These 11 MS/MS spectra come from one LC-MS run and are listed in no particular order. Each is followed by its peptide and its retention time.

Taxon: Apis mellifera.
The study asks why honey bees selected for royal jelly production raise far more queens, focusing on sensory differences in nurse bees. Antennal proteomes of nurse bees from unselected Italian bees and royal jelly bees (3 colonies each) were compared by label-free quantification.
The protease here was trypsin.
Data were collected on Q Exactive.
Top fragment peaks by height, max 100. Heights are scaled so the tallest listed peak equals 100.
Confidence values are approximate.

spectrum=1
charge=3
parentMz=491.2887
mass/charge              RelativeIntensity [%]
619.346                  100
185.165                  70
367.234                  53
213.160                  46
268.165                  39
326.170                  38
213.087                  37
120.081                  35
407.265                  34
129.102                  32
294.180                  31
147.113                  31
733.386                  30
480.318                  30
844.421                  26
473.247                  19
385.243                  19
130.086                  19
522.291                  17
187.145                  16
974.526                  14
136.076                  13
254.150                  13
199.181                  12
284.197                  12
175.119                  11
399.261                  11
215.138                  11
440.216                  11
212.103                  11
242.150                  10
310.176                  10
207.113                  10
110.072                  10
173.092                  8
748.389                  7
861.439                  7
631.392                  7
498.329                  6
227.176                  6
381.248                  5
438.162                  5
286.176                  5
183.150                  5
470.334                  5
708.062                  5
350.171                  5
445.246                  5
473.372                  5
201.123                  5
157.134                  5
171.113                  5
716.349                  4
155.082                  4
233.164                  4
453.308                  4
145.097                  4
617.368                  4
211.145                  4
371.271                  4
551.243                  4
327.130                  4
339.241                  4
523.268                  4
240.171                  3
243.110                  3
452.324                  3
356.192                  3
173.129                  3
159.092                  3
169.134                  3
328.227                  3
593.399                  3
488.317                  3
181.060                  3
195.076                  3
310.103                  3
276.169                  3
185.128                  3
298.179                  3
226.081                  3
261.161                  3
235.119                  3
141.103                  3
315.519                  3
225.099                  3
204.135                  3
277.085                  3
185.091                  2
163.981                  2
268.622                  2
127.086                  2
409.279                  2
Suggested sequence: LVATILQNPDLFK
Confidence: near certain
Annotated peaks: 120.08: imm(F); 129.10: y1-H2O; 130.09: y1-NH3; 145.10: internal-AT-CO; 147.11: y1; 155.08: internal-AT-H2O; 171.11: internal-VA; 173.09: internal-AT; 185.09: internal-PD-CO; 185.17: a2; 187.15: internal-TI-CO; 199.18: internal-IL-CO; 204.14: y3++; 212.10: internal-NP; 213.09: internal-PD; 213.16: b2; 215.14: internal-TI; 227.18: internal-IL; 233.16: internal-LF-CO; 242.15: internal-LQ; 243.11: internal-QN; 261.16: internal-LF; 268.17: internal-ATI-H2O; 276.17: y2-H2O; 284.20: b3; 286.18: internal-ATI; 294.18: y2; 310.18: y5++; 326.17: internal-PDL; 327.13: internal-NPD; 356.19: internal-LQN; 367.23: b4-H2O; 385.24: b4; 399.26: internal-ATIL; 407.27: y3; 440.22: internal-NPDL; 470.33: a5; 480.32: b5-H2O; 498.33: b5; 522.29: y4; 593.40: b6-H2O; 619.35: y5; 716.35: y6-NH3; 733.39: y6; 844.42: y7-NH3; 861.44: y7; 974.53: y8
RT: 71.9 min

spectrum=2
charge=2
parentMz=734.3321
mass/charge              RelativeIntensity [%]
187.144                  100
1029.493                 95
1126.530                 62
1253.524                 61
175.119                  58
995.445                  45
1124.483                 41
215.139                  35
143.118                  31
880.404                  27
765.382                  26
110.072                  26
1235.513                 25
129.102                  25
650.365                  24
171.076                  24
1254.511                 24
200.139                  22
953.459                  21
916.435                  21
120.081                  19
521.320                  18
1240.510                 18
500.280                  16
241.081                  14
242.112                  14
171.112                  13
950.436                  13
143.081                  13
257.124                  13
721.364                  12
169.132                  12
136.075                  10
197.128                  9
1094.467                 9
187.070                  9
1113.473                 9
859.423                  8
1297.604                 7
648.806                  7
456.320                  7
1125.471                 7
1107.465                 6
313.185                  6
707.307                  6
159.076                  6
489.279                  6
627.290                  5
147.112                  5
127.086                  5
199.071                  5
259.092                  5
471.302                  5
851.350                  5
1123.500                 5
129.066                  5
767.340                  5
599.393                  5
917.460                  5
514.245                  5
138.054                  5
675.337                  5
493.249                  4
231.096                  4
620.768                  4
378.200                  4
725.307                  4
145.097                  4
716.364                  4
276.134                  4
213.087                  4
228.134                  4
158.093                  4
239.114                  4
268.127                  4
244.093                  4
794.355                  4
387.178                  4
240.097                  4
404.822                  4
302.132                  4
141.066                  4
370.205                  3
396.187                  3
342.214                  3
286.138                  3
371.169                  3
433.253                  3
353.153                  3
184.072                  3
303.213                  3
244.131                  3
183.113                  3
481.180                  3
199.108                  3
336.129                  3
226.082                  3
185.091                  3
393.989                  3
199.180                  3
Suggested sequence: TLEEDDDEAFKR
Confidence: near certain
Annotated peaks: 120.08: imm(F); 158.09: y1-NH3; 175.12: y1; 187.14: a2; 197.13: b2-H2O; 215.14: b2; 303.21: y2; 433.25: y3-NH3; 521.32: y4; 650.37: y5; 765.38: y6; 880.40: y7; 995.45: y8; 1107.47: y9-NH3; 1124.48: y9; 1235.51: y10-H2O; 1253.52: y10
RT: 19.8 min

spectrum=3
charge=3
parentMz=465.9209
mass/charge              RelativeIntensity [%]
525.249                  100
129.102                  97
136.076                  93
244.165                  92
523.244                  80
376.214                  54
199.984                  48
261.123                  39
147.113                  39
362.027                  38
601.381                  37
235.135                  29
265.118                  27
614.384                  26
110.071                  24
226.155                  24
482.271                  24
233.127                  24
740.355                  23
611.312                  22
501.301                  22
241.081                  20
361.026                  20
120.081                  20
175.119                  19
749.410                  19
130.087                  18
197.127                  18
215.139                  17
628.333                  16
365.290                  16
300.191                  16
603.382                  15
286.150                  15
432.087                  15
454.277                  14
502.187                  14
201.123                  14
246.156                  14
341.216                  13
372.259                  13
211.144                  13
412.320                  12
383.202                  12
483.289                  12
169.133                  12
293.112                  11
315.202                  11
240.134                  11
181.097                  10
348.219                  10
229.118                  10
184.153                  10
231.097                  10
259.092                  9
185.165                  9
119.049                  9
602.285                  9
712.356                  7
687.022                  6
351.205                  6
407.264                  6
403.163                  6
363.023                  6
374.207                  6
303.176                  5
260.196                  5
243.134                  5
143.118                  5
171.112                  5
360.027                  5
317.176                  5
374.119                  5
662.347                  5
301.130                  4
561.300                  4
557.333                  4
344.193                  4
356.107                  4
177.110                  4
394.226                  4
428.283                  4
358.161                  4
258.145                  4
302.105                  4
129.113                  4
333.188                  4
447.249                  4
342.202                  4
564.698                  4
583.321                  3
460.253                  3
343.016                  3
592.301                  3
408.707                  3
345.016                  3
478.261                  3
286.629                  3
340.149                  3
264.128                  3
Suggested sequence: REPVEEVEIAPK
Confidence: near certain
Annotated peaks: 129.10: y1-H2O; 129.11: a1; 130.09: y1-NH3; 147.11: y1; 226.16: y2-H2O; 233.13: b4-NH3++; 244.17: y2; 286.15: b2; 315.20: y3; 383.20: b3; 428.28: y4; 454.28: a4; 482.27: b4; 557.33: y5; 583.32: a5; 611.31: b5; 712.36: a6; 740.36: b6
RT: 26.7 min

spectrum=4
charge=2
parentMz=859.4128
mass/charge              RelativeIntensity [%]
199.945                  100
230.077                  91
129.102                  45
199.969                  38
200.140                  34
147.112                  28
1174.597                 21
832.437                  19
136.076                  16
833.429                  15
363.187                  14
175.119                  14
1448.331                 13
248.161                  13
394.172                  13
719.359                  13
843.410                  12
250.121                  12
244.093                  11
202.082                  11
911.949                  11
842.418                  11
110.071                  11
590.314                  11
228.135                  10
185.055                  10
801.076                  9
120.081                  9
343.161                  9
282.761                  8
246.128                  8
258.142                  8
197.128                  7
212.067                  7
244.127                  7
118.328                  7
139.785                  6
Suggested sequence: DNINSNEVIENIDTK
Confidence: near certain
Annotated peaks: 129.10: y1-H2O; 147.11: y1; 202.08: a2; 212.07: b2-H2O; 230.08: b2; 248.16: y2; 343.16: b3; 363.19: y3; 590.31: y5; 719.36: y6; 832.44: y7; 1174.60: y10
RT: 41.0 min

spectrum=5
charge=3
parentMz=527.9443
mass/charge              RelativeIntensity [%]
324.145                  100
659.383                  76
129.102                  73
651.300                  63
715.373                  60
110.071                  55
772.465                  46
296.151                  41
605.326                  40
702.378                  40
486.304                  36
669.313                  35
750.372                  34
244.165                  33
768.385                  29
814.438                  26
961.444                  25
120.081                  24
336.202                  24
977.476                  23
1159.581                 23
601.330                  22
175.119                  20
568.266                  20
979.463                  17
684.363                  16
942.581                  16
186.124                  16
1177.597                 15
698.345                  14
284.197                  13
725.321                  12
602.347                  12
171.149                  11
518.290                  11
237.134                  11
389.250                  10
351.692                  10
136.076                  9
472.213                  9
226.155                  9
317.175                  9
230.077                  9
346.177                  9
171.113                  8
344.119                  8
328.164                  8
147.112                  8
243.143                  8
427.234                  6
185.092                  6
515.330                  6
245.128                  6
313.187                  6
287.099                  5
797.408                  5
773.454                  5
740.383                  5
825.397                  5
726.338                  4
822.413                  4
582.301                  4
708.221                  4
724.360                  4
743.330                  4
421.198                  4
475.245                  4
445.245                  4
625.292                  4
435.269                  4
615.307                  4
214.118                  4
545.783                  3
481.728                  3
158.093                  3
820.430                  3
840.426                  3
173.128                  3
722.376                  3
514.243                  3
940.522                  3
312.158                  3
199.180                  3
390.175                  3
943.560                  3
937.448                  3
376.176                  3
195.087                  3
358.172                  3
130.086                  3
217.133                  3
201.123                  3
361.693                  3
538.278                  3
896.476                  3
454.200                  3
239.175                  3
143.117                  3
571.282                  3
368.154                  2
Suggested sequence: HWPFTVVNDGGKPK
Confidence: near certain
Annotated peaks: 110.07: imm(H); 120.08: imm(F); 129.10: y1-H2O; 130.09: y1-NH3; 147.11: y1; 173.13: internal-TV-CO; 186.12: internal-GK; 201.12: internal-TV; 214.12: internal-VN; 217.13: internal-PF-CO; 226.16: y2-H2O; 230.08: internal-ND; 243.14: internal-GGK; 244.17: y2; 245.13: internal-PF; 287.10: internal-NDG; 296.15: a2; 313.19: internal-VVN; 324.15: b2; 328.16: internal-PFT-H2O; 344.12: internal-NDGG; 346.18: internal-PFT; 358.17: internal-DGGK; 421.20: b3; 445.25: internal-PFTV; 486.30: y5; 568.27: b4; 601.33: y6; 651.30: b5-H2O; 669.31: b5; 698.35: y7-NH3; 715.37: y7; 740.38: a6; 750.37: b6-H2O; 768.39: b6; 797.41: y8-NH3; 814.44: y8; 896.48: y9-NH3
Further peaks fit a co-eluting peptide: VVHVSSSSGHLSLIPSETLR, charge 4, m/z 527.04; its peaks: 175.12: y1; 336.20: b3; 389.25: y3; 435.27: b4; 518.29: y4; 605.33: y5; 702.38: y6; 840.43: b9; 977.48: b10; 1177.60: b12
RT: 51.6 min

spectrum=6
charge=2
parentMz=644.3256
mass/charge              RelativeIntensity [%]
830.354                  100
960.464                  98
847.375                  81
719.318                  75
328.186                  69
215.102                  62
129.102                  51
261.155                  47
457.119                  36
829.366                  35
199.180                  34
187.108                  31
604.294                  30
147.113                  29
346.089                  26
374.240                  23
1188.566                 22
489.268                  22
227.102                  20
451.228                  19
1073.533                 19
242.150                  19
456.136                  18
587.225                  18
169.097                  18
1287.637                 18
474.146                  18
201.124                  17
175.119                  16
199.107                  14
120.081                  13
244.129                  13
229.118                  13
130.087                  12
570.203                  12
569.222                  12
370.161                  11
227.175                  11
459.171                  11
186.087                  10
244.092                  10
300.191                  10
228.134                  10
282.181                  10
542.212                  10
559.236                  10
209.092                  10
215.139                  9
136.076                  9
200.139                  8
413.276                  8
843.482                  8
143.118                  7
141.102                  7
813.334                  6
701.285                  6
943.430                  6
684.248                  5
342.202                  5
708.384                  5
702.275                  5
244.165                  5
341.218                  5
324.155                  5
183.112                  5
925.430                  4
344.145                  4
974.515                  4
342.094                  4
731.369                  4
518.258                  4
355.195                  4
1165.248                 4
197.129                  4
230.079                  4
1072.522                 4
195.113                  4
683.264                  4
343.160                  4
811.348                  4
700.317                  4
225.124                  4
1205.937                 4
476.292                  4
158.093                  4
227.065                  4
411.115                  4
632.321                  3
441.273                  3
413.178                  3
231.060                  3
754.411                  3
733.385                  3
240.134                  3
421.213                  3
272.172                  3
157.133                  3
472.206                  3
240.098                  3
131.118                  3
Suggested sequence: VDIIQDDDLNK
Confidence: near certain
Annotated peaks: 129.10: y1-H2O; 130.09: y1-NH3; 147.11: y1; 187.11: a2; 199.18: internal-II-CO; 200.14: internal-LN-CO; 201.12: internal-DI-CO; 215.10: b2; 227.18: internal-II; 228.13: internal-LN; 229.12: internal-DI; 231.06: internal-DD; 242.15: internal-IQ; 244.09: internal-QD; 244.13: y2-NH3; 261.16: y2; 300.19: a3; 328.19: b3; 342.20: internal-DII; 343.16: internal-DLN; 344.15: internal-DDL; 346.09: internal-DDD; 374.24: y3; 413.28: a4; 441.27: b4; 459.17: internal-DDDL; 472.21: internal-IQDD; 474.15: internal-QDDD; 489.27: y4; 604.29: y5; 719.32: y6; 829.37: y7-H2O; 830.35: y7-NH3; 847.38: y7; 943.43: y8-NH3; 960.46: y8; 1073.53: y9; 1188.57: y10; 1287.64: prec
RT: 27.8 min

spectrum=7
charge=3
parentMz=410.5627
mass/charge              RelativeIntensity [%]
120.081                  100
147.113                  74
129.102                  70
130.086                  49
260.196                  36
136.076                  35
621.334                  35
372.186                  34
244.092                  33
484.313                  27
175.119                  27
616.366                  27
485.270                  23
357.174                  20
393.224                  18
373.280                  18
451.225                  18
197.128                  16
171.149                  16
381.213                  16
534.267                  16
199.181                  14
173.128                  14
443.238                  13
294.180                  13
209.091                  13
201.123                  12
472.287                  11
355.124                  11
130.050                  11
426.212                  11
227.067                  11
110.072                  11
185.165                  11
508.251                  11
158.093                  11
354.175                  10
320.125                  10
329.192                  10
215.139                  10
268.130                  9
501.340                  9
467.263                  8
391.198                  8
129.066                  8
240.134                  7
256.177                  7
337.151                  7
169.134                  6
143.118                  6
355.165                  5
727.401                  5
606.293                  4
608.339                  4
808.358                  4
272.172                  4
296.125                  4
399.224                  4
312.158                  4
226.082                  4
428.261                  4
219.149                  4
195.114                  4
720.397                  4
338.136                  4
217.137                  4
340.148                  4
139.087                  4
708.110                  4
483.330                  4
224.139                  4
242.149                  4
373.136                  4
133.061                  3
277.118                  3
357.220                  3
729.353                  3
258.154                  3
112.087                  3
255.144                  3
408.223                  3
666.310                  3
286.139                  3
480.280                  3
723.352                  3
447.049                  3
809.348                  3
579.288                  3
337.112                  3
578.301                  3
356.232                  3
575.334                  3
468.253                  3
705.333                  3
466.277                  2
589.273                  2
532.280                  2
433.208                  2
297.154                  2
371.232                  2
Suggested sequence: NKELEDQLIK
Confidence: near certain
Annotated peaks: 129.10: y1-H2O; 130.09: y1-NH3; 147.11: y1; 260.20: y2; 354.18: b3-H2O; 355.12: internal-EDQ-H2O; 355.17: b3-NH3; 357.17: internal-DQL; 372.19: b3; 373.14: internal-EDQ; 373.28: y3; 467.26: b4-H2O; 483.33: y4-H2O; 484.31: y4-NH3; 485.27: b4; 501.34: y4; 616.37: y5; 727.40: y6-H2O
RT: 27.3 min

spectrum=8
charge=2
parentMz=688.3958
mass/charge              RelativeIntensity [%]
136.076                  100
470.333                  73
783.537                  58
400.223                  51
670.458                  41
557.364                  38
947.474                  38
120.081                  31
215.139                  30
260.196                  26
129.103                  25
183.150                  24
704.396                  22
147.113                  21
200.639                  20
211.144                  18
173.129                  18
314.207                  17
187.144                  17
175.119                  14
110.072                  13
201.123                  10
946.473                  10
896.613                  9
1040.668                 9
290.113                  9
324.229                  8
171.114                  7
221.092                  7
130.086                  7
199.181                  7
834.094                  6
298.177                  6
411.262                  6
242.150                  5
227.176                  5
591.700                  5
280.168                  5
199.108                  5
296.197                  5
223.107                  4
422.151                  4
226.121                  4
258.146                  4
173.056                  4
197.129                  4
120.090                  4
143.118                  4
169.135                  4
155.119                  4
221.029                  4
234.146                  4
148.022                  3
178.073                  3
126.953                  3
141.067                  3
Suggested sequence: GDYGSILLSPILK
Confidence: near certain
Annotated peaks: 129.10: y1-H2O; 130.09: y1-NH3; 136.08: imm(Y); 147.11: y1; 173.06: b2; 173.13: internal-SI-CO; 183.15: internal-PI-CO; 199.18: internal-IL-CO; 201.12: internal-SI; 211.14: internal-PI; 221.09: internal-YG; 227.18: internal-IL; 258.15: internal-GSI; 260.20: y2; 280.17: internal-LSP-H2O; 296.20: internal-SIL-H2O; 298.18: internal-LSP; 314.21: internal-SIL; 324.23: internal-PIL; 411.26: internal-LLSP; 470.33: y4; 557.36: y5; 670.46: y6; 783.54: y7; 896.61: y8; 1040.67: y10
RT: 80.0 min

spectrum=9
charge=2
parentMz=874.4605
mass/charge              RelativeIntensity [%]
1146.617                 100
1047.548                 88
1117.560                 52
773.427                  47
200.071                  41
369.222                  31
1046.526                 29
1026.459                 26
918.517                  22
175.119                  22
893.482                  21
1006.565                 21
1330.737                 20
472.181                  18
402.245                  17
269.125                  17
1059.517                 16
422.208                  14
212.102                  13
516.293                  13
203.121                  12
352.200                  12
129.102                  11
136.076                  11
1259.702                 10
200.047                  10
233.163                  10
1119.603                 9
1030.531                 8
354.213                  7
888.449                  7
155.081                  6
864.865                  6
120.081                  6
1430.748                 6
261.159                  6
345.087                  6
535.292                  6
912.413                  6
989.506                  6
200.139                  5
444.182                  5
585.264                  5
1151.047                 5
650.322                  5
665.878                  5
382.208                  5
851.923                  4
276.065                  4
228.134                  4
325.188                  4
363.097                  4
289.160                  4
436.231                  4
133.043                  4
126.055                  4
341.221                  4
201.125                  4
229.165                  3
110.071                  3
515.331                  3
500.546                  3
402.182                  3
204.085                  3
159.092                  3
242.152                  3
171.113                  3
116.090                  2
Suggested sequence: YGPGNIVEQQFILNR
Confidence: near certain
Annotated peaks: 120.08: imm(F); 136.08: imm(Y); 155.08: internal-GP; 175.12: y1; 200.14: internal-NI-CO; 212.10: internal-GPG; 228.13: internal-NI; 233.16: internal-FI-CO; 261.16: internal-FI; 269.13: internal-PGN; 289.16: y2; 382.21: internal-PGNI; 402.25: y3; 472.18: b5-NH3; 515.33: y4; 585.26: b6-NH3; 773.43: y6-NH3; 918.52: y7; 1030.53: y8-NH3; 1047.55: y8; 1146.62: y9; 1259.70: y10; 1430.75: y12
RT: 67.0 min

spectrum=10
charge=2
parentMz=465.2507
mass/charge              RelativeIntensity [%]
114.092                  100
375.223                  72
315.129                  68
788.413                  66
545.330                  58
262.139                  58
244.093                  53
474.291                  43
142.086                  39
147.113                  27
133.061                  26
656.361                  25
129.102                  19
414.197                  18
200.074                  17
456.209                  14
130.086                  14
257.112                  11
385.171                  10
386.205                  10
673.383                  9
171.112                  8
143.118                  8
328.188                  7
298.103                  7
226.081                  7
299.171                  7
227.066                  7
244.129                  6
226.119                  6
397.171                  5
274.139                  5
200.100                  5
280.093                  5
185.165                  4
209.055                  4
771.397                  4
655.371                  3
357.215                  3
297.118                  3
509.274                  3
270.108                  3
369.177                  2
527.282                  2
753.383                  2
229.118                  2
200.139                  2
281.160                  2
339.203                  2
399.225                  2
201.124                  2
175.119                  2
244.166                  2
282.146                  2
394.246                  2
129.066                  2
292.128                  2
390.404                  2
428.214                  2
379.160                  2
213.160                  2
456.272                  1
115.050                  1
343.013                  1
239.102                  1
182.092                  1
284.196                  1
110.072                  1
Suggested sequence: [Acetyl]-VDQAVLDK
Confidence: near certain
Annotated peaks: 114.09: a1; 129.10: y1-H2O; 130.09: y1-NH3; 142.09: b1; 143.12: internal-AV-CO; 147.11: y1; 171.11: internal-AV; 185.17: internal-VL-CO; 213.16: internal-VL; 229.12: a2; 239.10: b2-H2O; 244.09: internal-DQ; 244.13: y2-H2O; 257.11: b2; 262.14: y2; 284.20: internal-AVL; 299.17: internal-QAV; 315.13: internal-DQA; 328.19: y6-H2O++; 357.22: y3-H2O; 375.22: y3; 385.17: b3; 399.23: internal-AVLD; 414.20: internal-DQAV; 428.21: a4; 456.21: b4; 474.29: y4; 545.33: y5; 655.37: y6-H2O; 656.36: y6-NH3; 673.38: y6; 788.41: y7
RT: 30.4 min

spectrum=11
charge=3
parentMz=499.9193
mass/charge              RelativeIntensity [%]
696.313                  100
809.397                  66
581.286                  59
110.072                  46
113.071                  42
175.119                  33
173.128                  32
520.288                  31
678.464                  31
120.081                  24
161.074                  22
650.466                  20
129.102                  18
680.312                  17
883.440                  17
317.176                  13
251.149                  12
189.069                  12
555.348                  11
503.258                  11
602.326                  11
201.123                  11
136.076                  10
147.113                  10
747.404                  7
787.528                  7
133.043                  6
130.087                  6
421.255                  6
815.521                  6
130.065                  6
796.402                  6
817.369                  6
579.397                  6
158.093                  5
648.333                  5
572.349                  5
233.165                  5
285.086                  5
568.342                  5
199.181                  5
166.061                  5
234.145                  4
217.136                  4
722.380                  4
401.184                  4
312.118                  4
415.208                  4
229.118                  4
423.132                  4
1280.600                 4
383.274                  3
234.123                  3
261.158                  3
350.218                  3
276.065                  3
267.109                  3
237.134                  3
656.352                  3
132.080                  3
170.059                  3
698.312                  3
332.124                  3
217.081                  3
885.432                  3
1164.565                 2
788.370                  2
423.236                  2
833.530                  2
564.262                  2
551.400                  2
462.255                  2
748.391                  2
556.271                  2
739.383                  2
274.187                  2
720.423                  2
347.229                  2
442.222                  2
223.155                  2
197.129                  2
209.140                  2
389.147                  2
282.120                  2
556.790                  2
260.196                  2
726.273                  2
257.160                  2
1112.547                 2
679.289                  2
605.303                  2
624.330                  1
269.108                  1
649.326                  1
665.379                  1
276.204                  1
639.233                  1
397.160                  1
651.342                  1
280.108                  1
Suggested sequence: TVWDISGHVVNDR
Confidence: near certain
Annotated peaks: 110.07: imm(H); 158.09: y1-NH3; 173.13: a2; 175.12: y1; 201.12: b2; 282.12: internal-SGH; 401.18: internal-VWD; 442.22: y8++; 503.26: y4; 556.27: y10++; 602.33: y5; 649.33: y11++; 739.38: y6; 796.40: y7; 883.44: y8; 1280.60: y11-NH3
RT: 42.8 min